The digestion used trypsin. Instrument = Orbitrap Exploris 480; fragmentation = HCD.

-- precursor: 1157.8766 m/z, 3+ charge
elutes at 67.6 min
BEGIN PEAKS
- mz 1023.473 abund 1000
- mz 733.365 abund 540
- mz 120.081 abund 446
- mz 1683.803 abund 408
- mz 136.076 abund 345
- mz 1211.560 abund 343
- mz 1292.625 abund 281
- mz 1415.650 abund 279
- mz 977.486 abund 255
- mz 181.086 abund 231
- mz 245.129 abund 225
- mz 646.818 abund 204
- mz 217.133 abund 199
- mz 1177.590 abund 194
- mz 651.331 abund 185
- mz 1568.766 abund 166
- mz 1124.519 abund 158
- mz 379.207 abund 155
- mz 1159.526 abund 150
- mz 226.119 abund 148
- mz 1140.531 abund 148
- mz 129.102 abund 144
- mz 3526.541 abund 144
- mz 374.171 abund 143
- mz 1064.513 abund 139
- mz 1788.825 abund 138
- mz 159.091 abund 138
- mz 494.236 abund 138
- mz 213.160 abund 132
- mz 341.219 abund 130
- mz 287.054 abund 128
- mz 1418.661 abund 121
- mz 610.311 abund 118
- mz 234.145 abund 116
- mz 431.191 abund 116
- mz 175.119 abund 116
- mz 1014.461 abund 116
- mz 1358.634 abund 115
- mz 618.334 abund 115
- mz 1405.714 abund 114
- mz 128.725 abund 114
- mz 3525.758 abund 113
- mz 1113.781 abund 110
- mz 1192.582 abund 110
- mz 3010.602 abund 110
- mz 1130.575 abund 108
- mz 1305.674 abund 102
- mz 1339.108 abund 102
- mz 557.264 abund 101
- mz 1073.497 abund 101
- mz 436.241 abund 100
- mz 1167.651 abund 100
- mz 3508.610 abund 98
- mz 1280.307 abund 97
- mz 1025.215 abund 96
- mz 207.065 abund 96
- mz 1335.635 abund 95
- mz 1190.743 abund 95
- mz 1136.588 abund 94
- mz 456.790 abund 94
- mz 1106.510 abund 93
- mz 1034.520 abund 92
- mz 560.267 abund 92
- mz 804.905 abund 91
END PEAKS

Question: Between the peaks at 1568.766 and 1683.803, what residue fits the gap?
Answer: The gap amounts to 115.037; the matching residue is aspartate (D) at residue mass 115.027.

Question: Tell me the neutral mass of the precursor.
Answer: Take the m/z, subtract 1.00728, multiply what remains by 3, and you get 3470.608 Da.

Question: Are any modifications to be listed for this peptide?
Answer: No.

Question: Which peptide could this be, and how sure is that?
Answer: RTNVFDPFSLDLYDPFEGFSTPSGMTNTTSK 0.99

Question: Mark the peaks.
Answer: imm. F (120.081), y1-18 (129.102), imm. Y (136.076), int(PF-28) (217.133), y2 (234.145), int(PF) (245.129), int(PFE) (374.171), int(PFEG) (431.191), y4 (436.241), b5 (618.334), b11^2+ (646.818), y6 (651.331), b6 (733.365), b8 (977.486), y10 (1023.473), b9 (1064.513), y11-18 (1106.510), y11 (1124.519), y12 (1211.560), b11 (1292.625), y13 (1358.634), b12 (1405.714), y14 (1415.650), b13 (1568.766), b14 (1683.803), y17 (1788.825)

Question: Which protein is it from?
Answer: (rape) hypothetical protein (DARMORV10_C03P70550.1, A0A816IQ34, Brassica napus), residues 12 to 42.

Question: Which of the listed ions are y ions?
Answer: y2, y4, y6, y10, y11, y12, y13, y14 and y17.

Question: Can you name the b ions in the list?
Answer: b5, b6, b8, b9, b11, b12, b13 and b14.

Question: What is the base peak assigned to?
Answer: You are looking at y10 at m/z 1023.473, which corresponds to the last 10 residues (PSGMTNTTSK), charge 1+.